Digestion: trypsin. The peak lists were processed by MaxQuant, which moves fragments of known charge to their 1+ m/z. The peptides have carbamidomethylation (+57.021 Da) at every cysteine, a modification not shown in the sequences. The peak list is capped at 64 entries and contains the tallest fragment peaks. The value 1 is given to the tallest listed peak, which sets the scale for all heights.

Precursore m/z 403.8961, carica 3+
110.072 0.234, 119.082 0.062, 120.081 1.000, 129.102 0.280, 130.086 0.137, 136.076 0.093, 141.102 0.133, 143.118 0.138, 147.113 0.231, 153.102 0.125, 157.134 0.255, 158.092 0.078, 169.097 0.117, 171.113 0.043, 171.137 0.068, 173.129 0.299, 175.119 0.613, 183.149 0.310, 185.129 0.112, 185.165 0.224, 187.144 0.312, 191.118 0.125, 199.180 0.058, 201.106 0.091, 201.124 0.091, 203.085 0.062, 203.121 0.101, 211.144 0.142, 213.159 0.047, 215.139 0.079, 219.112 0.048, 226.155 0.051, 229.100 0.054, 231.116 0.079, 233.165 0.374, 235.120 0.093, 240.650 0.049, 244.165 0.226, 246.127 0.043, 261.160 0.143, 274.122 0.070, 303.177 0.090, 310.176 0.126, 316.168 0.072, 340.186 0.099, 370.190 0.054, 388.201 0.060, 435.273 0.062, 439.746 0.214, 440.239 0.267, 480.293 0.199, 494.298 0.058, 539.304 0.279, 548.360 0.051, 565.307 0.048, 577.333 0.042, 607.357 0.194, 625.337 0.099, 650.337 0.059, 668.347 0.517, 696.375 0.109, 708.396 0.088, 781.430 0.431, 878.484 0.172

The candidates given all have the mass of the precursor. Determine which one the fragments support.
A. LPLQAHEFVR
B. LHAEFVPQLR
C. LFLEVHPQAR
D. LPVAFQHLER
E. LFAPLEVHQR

Final answer: E, LFAPLEVHQR. Series b and y, matched ions: 2 for A, 1 for B, 2 for C, 2 for D and 9 for E.

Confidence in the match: high, 99%
Fragment matches: 175.119 y1 +R, 303.177 y2 +Q, 440.239 y3 +H, 539.304 y4 +V, 668.347 y5 +E, 781.430 y6 +L, 878.484 y7 +P, 439.746 y7^2, 261.160 b2 +LF, 158.092 y1-17, 650.337 y5-18, 233.165 a2, 141.102 AP-28 internal, 169.097 AP internal, 183.149 PL-28 internal, 191.118 FA-28 internal, 211.144 PL internal, 219.112 FA internal, 316.168 FAP internal, 340.186 PLE internal, 110.072 imm(H), 120.081 imm(F)